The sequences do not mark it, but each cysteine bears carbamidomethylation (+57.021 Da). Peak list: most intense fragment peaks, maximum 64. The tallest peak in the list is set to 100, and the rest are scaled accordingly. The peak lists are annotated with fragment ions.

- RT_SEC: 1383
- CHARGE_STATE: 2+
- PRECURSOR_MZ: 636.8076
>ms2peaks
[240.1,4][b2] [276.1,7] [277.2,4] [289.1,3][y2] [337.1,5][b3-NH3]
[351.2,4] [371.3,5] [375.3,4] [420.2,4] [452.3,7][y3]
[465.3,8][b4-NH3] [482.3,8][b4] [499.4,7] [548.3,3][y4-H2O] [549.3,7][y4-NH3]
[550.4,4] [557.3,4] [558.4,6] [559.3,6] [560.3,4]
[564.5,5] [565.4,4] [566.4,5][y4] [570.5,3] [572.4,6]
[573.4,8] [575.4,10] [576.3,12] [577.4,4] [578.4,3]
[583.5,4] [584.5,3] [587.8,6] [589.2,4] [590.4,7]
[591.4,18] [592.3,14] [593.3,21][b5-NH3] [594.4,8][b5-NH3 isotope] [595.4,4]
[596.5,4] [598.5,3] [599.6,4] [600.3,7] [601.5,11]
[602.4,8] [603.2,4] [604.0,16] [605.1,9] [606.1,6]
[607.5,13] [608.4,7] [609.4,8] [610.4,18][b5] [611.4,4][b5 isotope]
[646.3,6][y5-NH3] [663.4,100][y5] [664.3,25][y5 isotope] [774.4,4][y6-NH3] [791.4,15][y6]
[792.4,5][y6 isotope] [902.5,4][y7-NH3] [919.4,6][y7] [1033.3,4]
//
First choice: (-17.03)-QKNQQPNYNR, 0.99
Mods: cyclisation to pyroglutamate on the N-terminus; Molecular formula: C53H81N19O18; Monoisotopic mass: 1271.6007 Da; Explained intensity: 49%; Bond coverage: 7 of 9; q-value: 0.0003; From protein: Uncharacterized protein (TCDM_04906, V5BF96); Protein positions: 434-443; Precursor neutral mass: 1271.601 Da; Order not fixed by the main ion series: Q1-K2, N9-R10

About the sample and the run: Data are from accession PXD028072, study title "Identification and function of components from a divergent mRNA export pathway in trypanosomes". The sample comes from Trypanosoma cruzi Dm28c. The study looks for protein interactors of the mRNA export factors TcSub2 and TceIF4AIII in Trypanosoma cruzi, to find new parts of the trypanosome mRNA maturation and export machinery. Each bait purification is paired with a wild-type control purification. Affinity-purified proteins were run into 4–12% NuPAGE gel, silver-stained, excised and digested in-gel with trypsin; peptides were analysed by nano LC-MS/MS on C18 with an Orbitrap (data-dependent CID). Sample details: strain: Dm28c; treatment: pull-down bait TcSub2. Peptides were generated by digestion with trypsin. MS used: LTQ Orbitrap XL ETD. Fragment tolerance: 0.5 m/z.